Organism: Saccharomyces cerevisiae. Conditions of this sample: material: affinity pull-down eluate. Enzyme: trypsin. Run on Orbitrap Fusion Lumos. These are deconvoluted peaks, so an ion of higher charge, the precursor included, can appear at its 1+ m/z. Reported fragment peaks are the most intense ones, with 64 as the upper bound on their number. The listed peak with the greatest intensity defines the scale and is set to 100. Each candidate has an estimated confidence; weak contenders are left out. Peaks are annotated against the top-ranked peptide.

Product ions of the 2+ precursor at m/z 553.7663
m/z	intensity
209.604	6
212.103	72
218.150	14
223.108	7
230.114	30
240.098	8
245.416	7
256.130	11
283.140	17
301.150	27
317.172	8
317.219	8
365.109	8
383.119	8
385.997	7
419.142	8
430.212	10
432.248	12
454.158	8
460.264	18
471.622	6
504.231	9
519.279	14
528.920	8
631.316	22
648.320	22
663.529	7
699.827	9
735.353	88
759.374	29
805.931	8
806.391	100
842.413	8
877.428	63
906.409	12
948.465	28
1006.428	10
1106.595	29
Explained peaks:
b_3-H2O 212.103
y_2 218.150
b_3 230.114
b_4-H2O 283.140
b_4 301.150
y_3 317.219
int. SESD 419.142
y_9-H2O^2+ 430.212
y_4 432.248
y_5 519.279
y_6 648.320
y_7 735.353
y_8 806.391
y_9 877.428
y_10 948.465
Candidate: ASAAASESDVAK (90%)
Mods: none; Formula: C44H75N13O20; Calculated mass: 1105.5251 Da; Share of listed intensity explained: 67%; Bonds covered: 9 of 11; Protein match: Large ribosomal subunit protein uL13B (RPL16B, P26785); Protein positions: 180-191; Peptide ends: one end was not made by the enzyme; Order not fixed by the main ion series: A1-S2, A11-K12